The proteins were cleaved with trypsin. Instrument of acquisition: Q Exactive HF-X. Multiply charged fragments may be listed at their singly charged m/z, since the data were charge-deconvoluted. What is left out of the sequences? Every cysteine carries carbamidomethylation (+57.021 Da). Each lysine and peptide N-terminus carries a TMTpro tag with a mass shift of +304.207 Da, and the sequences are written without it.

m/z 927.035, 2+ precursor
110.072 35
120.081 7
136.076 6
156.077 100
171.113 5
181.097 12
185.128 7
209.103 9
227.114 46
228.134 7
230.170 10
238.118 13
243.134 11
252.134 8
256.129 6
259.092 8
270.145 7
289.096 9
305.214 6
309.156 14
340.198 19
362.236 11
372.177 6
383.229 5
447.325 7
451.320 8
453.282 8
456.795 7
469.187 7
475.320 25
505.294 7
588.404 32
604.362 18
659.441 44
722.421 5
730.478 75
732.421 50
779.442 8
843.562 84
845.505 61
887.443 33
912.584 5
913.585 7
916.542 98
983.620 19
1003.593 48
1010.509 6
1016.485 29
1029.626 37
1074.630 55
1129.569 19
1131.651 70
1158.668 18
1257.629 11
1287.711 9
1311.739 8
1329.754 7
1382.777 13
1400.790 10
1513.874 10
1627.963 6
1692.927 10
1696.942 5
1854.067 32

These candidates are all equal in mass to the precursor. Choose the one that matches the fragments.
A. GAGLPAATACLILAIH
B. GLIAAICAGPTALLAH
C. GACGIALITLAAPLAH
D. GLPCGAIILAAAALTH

Answer B: GLIAAICAGPTALLAH. Matched ions (b and y): 7 for A, 19 for B, 5 for C and 3 for D.

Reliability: 99%
Ion assignments:
156.077: y1
843.562: b6
730.478: b5
1131.651: b9
1074.630: b8
1003.593: b7
227.114: y2
659.441: b4
110.072: imm. H
588.404: b3
475.320: b2
340.198: y3
1382.777: b12-H2O
238.118: internal GPT-H2O
362.236: b1
1400.790: b12
1513.874: b13
209.103: y2-H2O
289.096: internal CAG
453.282: y4
252.134: internal PTA-H2O
779.442: y8
1311.739: b11-H2O
185.128: internal IA
1329.754: b11
270.145: internal PTA
447.325: a2
305.214: tag ion
256.129: internal GPT
1010.509: y10
722.421: y7
383.229: internal PTAL